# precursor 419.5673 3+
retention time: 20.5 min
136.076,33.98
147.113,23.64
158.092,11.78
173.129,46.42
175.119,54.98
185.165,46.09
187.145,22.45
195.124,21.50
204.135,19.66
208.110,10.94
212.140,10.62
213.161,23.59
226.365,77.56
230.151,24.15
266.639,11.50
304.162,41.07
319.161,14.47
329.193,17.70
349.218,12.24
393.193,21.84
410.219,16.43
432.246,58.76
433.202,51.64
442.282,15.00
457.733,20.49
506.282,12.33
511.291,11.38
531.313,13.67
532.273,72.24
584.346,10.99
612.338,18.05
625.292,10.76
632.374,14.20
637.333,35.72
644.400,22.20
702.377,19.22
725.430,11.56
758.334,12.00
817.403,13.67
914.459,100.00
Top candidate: ITKPDGIVEER
How sure: 99%
Also possible: n/a
Formula: C54H93N15O19 | Error: +2.3 ppm | Cleavages seen: 8 of 10 | Organism: Homo sapiens | Residues whose order the peaks leave open: I1-K3
What each peak is: y(1) (175.12), y(2) (304.16), y(3) (433.20), y(4) (532.27), y(4)++ (266.64), y(6) (702.38), y(7) (817.40), y(8) (914.46), y(8)++ (457.73), b(6) (612.34), b(7) (725.43), y(1)-NH3 (158.09), a(2) (187.15), int(IV-CO) (185.17), int(TK-H2O) (212.14), int(IV) (213.16), int(TK) (230.15)

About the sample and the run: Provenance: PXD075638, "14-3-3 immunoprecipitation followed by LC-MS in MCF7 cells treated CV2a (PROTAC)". Source species: Homo sapiens. Sample details: strain: MCF7; material: cells; extract: pan-14-3-3 immunoprecipitation. Digestion protease: trypsin. These are HCD spectra acquired on Orbitrap Exploris 480.